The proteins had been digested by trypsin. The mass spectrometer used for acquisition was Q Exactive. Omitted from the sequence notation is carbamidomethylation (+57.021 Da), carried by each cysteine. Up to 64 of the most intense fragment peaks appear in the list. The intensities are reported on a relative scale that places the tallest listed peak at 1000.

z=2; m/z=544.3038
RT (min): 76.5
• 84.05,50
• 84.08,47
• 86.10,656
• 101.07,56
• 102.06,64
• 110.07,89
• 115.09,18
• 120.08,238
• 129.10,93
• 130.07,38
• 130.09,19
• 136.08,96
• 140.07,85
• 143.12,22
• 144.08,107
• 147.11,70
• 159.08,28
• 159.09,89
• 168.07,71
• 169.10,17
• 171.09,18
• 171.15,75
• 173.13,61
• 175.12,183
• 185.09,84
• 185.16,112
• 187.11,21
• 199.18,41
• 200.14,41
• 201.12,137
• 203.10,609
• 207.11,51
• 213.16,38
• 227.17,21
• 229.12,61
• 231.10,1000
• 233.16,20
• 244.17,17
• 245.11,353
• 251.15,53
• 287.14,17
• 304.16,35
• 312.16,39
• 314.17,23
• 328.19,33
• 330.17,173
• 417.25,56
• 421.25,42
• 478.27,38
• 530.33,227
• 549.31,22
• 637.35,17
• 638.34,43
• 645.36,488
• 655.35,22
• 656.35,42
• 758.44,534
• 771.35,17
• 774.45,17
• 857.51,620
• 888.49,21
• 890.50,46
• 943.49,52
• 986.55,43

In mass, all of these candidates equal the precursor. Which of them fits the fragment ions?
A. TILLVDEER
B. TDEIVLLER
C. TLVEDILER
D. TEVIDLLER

Best fit: D
The counts of b and y ions that match are 3 for A, 5 for B, 6 for C and 10 for D.

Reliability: confident, 99%
Interpreted peaks:
- 84.05: immonium E-H2O
- 86.10: immonium L/I
- 102.06: immonium E
- 175.12: y1
- 185.16: internal-VI-CO
- 199.18: internal-LL-CO
- 201.12: internal-EV-CO
- 203.10: a2
- 213.16: internal-VI
- 227.17: internal-LL
- 229.12: internal-EV
- 231.10: b2
- 287.14: y2-NH3
- 304.16: y2
- 312.16: b3-H2O
- 328.19: internal-VID
- 330.17: b3
- 417.25: y3
- 530.33: y4
- 645.36: y5
- 758.44: y6
- 857.51: y7
- 986.55: y8